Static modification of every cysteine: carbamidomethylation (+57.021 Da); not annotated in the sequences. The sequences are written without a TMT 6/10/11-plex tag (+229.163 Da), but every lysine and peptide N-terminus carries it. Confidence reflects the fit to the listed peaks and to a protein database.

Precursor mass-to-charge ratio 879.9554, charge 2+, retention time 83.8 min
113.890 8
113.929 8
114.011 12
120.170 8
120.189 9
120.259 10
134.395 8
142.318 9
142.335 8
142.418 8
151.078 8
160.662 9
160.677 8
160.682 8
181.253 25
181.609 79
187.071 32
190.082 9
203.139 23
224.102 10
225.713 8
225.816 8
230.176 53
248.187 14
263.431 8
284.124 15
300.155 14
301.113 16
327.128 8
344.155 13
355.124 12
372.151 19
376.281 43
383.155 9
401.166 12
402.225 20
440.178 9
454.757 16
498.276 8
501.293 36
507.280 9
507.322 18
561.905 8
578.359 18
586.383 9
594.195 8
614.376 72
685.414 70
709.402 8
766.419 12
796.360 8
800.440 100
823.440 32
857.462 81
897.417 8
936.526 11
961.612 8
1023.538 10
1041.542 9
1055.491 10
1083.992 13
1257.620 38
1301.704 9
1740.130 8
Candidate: GDVLADGPSTDLGELA - 99%
Modifications: only the fixed ones
Molecular formula: C72[13C]4H124N17[15N]O29
Error: +4.3 ppm
Explained intensity: 41%
Cleavages seen: 9 of 15
Precursor neutral mass: 1757.896 Da
Order taken from the database: G1-D2, P8-S9, T10-D11, L12-E14, L15-A16
Fragment assignments:
800.44	b(6)
857.46	b(7)
614.38	b(4)
685.41	b(5)
1257.62	b(11)
501.29	b(3)
203.14	y(2)
402.23	b(2)
300.16	internal LAD
401.17	internal PSTD
1023.54	b(9)-18
586.38	a(4)
1041.54	b(9)

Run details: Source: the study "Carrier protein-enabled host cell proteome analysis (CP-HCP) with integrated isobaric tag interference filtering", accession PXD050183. The sample under study is from Escherichia coli. DH5-alpha E. coli grown in LB, lysed, trypsin-digested, TMT-labelled and multiplexed with varying carrier proteome and BSA; analysed on Orbitrap Fusion by data-dependent MS2 or SPS-MS3 with real-time search. The sample: strain: DH5-alpha; material: cell lysate digest; medium: LB broth. Proteolysis: trypsin. How were the spectra acquired? On Orbitrap Fusion, using HCD.